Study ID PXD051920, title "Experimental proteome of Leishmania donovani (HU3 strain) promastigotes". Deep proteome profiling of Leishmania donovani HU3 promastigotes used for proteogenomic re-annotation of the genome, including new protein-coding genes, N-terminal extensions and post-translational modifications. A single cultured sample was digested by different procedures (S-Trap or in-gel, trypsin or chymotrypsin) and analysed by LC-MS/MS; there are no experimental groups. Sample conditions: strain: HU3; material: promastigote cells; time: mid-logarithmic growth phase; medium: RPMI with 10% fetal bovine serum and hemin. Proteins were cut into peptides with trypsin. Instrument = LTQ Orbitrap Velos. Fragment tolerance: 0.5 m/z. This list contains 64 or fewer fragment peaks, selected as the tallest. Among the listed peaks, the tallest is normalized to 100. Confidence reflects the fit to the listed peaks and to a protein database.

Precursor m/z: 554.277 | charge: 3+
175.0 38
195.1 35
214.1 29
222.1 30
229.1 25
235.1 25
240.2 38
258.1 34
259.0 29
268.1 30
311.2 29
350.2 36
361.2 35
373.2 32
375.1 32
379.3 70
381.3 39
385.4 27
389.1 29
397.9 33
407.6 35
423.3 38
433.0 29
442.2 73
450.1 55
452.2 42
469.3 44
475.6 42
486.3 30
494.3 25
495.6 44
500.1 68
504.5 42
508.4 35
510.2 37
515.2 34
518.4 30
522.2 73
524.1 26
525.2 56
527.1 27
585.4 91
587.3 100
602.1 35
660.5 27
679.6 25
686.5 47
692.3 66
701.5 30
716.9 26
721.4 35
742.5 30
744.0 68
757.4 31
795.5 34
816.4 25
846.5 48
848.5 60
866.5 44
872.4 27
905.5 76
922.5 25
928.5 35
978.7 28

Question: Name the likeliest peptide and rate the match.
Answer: SSGPLQTSSTQHAFGR, very strong

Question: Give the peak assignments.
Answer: y5 (587.3); b5 (442.2); y3 (379.3); y14²⁺ or b15²⁺ (744.0); y4 (450.1); y8²⁺ (452.2); b2 or y1 (175.0); b9²⁺ (423.3); y3-H2O (361.2); b3-H2O or y2-H2O (214.1); b4-H2O (311.2); y7 (816.4)